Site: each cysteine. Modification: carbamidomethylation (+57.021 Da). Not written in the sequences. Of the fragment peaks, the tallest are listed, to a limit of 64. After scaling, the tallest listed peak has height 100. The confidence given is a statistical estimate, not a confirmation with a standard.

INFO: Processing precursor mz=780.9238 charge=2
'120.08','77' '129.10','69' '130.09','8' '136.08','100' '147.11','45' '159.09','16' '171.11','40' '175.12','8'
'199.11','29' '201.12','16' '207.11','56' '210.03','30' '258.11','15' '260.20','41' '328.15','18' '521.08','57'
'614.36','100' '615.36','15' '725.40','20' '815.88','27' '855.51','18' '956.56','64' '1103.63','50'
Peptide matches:
  LSEQFTIQPAWLK	99%
Modifications: none; Intensity explained: 59%; Cleavages seen: 7 of 12; From protein: Purine nucleoside phosphorylase (yfiH, Q88Q72); Position in protein: 58-70; Neutral mass: 1559.833 Da; Order not shown by the fragments: L1-S2, E3-Q4, I7-Q8, P9-W11
Annotation:
  120.08 Imm-F
  129.10 y1-H2O
  130.09 y1-NH3
  147.11 y1
  159.09 Imm-W
  201.12 b2
  258.11 int EQ
  260.20 y2
  614.36 y5
  725.40 y6-NH3
  855.51 y7
  956.56 y8
  1103.63 y9

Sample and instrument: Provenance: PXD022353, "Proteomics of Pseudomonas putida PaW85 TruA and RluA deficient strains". The sample comes from Pseudomonas putida KT2440. Sample details: strain: PaW85 (KT2440 isogenic); material: whole cells; genotype: wild type; medium: M9 glucose + casamino acids; time: mid-log phase. The digesting enzyme was trypsin. Spectrometer: LTQ Orbitrap XL.